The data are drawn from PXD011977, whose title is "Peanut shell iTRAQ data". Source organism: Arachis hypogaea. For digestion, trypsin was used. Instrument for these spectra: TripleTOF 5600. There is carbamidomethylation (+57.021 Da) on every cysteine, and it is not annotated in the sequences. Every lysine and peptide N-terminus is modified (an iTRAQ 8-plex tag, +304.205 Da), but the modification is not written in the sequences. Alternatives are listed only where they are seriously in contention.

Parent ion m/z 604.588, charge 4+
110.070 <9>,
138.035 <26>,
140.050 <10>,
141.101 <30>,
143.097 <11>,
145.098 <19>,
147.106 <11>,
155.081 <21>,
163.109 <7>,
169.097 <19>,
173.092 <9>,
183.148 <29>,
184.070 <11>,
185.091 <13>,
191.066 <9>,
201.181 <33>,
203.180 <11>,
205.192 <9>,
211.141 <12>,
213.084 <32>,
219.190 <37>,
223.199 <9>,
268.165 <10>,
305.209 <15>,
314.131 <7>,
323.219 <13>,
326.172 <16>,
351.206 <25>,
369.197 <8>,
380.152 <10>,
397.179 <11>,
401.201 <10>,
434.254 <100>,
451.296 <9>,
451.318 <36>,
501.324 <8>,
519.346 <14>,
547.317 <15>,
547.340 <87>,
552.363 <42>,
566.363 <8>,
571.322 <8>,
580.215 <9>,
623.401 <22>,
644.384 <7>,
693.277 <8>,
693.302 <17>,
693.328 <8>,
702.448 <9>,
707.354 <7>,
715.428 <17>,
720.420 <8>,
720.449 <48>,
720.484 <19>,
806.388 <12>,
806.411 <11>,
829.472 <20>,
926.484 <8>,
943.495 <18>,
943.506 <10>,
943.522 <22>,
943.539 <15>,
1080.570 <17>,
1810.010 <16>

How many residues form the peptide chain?
It has 18 residues.

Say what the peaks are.
y1+ +K = 451.318; y2+ +T = 552.363; y3+ +A = 623.401; y4+ +P = 720.449; b1+ +E = 434.254; b2+ +L = 547.340; b3+ +P = 644.384; b4+ +A = 715.428; b5+ +N = 829.472; b6+ +N = 943.522; y4-H2O+ = 702.448; b6-NH3+ = 926.484; b8-NH3+ = 1080.570; a2+ = 519.346; PGL internal = 268.165; TPD internal = 314.131

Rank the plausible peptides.
ELPANNPGLTATPDPATK
Reliability: high, 99%
Other contenders: none close

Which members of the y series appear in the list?
y1, y2, y3 and y4.

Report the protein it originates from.
Lactoylglutathione lyase (Ahy_A03g016950, A0A445E4T5), residues 59 to 76; it is shared, with other genes numbering 1.

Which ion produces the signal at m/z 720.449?
m/z 720.449 is identified as y4+, representing the last 4 residues (PATK), charge 1+.